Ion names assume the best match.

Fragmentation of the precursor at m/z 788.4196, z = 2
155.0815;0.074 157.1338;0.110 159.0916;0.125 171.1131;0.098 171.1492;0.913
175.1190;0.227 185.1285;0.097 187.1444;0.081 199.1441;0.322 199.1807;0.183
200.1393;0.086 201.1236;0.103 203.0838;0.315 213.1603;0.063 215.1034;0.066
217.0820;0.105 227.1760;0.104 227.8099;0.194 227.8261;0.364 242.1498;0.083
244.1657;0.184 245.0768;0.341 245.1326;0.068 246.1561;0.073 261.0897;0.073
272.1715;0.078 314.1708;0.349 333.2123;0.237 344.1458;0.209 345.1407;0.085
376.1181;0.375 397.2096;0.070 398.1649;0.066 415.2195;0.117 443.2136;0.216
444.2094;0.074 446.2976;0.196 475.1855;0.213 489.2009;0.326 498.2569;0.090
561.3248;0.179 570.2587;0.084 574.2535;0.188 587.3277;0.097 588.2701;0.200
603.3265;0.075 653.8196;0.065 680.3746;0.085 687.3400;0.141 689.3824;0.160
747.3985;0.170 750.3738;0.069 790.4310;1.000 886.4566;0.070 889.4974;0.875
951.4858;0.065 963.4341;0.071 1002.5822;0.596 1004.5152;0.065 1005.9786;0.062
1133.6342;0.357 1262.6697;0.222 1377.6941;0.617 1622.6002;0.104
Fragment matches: y3 +SVK = 333.2123; y4 +L = 446.2976; y5 +D = 561.3248; y6 +Q = 689.3824; y7 +T = 790.4310; y8 +V = 889.4974; y9 +L = 1002.5822; y11 +EM = 1262.6697; y12 +D = 1377.6941; b2 +VV = 199.1441; b3 +D = 314.1708; b4 +E = 443.2136; b5 +M = 574.2535; b6 +L = 687.3400; a2 = 171.1492; a4 = 415.2195; int(VT) = 201.1236; int(LV) = 213.1603; int(VD) = 215.1034; int(DE-CO) = 217.0820; int(DE) = 245.0768; int(ML) = 245.1326; int(EM) = 261.0897; int(VDE) = 344.1458; int(TQD) = 345.1407; int(DEM) = 376.1181; int(VTQD) = 444.2094; int(VDEM) = 475.1855; int(DEML) = 489.2009
Rank 1: VVDEMLVTQDLSVK
Est. probability: 99%
Alternatives: none close
Calculated mass: 1574.8226 Da | Precursor error: +1.3 ppm | Bond coverage: 10 of 13 | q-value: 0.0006 | Neutral mass: 1574.825 Da | Order taken from the database: S12-K14

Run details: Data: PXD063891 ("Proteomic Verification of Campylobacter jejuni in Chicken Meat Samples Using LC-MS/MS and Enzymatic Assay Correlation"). Sample details: material: bacterial colonies isolated from retail chicken meat; medium: selective agar, microaerobic, 37 °C; extract: whole-cell lysate, in-gel trypsin digest. The digesting enzyme was trypsin. For these measurements the instrument was Orbitrap Exploris 240.